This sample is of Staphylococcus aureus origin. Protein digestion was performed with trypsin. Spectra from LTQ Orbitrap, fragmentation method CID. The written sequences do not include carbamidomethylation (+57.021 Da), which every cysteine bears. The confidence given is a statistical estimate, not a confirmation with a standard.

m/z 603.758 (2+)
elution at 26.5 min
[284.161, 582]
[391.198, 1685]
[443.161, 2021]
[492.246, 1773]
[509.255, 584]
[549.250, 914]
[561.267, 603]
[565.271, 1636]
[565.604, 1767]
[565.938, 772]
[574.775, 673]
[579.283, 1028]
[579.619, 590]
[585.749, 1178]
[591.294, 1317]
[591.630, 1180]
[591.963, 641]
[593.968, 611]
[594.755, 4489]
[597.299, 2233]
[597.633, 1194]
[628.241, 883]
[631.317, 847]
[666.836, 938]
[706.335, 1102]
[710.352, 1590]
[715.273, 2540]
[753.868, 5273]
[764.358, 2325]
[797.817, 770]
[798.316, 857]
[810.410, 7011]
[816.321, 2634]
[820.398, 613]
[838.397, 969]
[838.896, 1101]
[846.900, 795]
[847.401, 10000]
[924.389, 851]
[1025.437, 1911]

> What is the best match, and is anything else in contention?
1) NLYTSGQCTY: near certain

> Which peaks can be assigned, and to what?
- 391.198: b3
- 443.161: y3
- 492.246: b4
- 561.267: b5-H2O
- 579.283: b5
- 594.755: parent-H2O²⁺
- 628.241: y5
- 715.273: y6
- 764.358: b7
- 798.316: y7-H2O
- 816.321: y7
- 924.389: b8
- 1025.437: b9

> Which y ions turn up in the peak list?
y3, y5, y6 and y7.

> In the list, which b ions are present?
b3, b4, b5, b7, b8 and b9.

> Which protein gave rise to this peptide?
Staphylococcal secretory antigen ssaA2 (ssaA2, Q99RX4), residues 164 to 173 (shared; other genes: 1).